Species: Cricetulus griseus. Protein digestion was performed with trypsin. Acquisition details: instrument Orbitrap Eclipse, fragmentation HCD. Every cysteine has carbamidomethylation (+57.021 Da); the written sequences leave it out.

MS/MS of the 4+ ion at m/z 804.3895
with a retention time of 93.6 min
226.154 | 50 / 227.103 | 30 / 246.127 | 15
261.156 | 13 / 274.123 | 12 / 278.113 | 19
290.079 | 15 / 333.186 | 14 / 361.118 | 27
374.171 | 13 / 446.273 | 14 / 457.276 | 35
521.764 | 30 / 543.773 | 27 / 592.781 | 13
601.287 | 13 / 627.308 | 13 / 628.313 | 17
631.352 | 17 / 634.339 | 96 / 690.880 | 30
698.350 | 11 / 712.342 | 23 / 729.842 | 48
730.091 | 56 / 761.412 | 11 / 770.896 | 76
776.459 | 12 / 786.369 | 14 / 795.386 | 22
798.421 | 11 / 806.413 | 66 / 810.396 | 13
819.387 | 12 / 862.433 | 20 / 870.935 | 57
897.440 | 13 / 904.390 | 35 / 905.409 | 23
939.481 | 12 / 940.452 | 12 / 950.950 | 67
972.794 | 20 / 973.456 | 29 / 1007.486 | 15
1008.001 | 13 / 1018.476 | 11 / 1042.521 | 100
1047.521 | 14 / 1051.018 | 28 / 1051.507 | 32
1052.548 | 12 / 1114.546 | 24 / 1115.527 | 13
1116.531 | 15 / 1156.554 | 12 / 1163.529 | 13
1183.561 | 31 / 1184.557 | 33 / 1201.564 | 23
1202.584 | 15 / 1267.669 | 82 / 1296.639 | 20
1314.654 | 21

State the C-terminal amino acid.
Residue: arginine (R).

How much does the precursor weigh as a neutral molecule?
It comes to 3213.529 Da, via (m/z − 1.00728) × 4.

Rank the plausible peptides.
YNNFLHDPLSLCEACIPKPNAENAISAR [99%]

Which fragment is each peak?
226.154,internal PK
246.127,internal LC-CO
274.123,internal LC
278.113,b2
290.079,internal CE
333.186,y3
361.118,internal CEA
446.273,y4
521.764,y10^2
592.781,b10-NH3^2
601.287,b10^2
631.352,y6
634.339,y12^2
690.880,y13^2
770.896,y14^2
795.386,b20^3
806.413,y15^2
862.433,y16-NH3^2
870.935,y16^2
904.390,b7
950.950,y17^2
1007.486,y18^2
1042.521,y10
1051.018,y19^2
1114.546,b9
1183.561,b10-H2O
1184.557,b10-H2O M+1
1201.564,b10
1267.669,y12
1296.639,b11-H2O
1314.654,b11

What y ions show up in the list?
y3, y4, y6, y10, y12, y13, y14, y15, y16, y17, y18 and y19.

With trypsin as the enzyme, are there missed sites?
No missed sites.

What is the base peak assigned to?
For m/z 1042.521, the assignment is y10: the last 10 residues (PNAENAISAR), charge 1+.